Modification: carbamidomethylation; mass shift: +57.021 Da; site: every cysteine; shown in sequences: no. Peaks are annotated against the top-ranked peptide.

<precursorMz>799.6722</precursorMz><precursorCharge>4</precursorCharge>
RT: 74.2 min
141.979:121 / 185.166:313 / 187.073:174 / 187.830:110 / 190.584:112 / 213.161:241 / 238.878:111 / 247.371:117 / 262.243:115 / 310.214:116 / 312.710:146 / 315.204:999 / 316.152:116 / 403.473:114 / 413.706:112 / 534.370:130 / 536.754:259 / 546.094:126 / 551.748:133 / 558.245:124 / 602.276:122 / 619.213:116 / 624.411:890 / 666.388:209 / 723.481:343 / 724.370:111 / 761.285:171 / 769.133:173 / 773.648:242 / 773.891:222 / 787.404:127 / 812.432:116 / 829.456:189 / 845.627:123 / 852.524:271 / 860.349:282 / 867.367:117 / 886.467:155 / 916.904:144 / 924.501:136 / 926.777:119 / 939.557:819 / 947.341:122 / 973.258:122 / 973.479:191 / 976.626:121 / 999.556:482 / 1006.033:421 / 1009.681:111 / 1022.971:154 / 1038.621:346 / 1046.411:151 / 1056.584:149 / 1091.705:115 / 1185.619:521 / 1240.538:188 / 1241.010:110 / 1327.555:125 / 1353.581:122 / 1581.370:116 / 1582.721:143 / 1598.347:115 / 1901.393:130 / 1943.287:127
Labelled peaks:
y3 +PAK: 315.204
y6 +PLV: 624.411
y6(2+): 312.710
y7 +V: 723.481
y8 +E: 852.524
y9 +S: 939.557
y10 +V: 1038.621
y19(2+): 1006.033
b2 +VL: 213.161
b3 +P: 310.214
b6 +ENI: 666.388
b7 +Y: 829.456
b8 +G: 886.467
b9 +I: 999.556
b10 +G: 1056.584
b11 +E: 1185.619
b7-NH3: 812.432
a2: 185.166
precursor(2+): 1598.347
GE internal: 187.073
VSE internal: 316.152
Possible peptides:
1. VLPENIYGIGEPCETSDAVLVSEVPLVPAK (prob. 90%)
Modifications: only the fixed ones
Formula: C143H231N33O47S
Share of listed intensity explained: 54%
Protein's organism: Homo sapiens
Order taken from the database: V1-L2, E4-I6, P12-L20, P25-V27, P28-K30

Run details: Organism of origin: Homo sapiens. Recorded for this sample: clinical group: histologically normal; time: adult; material: heart; extract: basic reversed-phase peptide fractionation; method: basic reversed-phase fractionation, LTQ Orbitrap Velos; fraction: 20. The enzyme used for digestion was trypsin. The fragments were produced by HCD.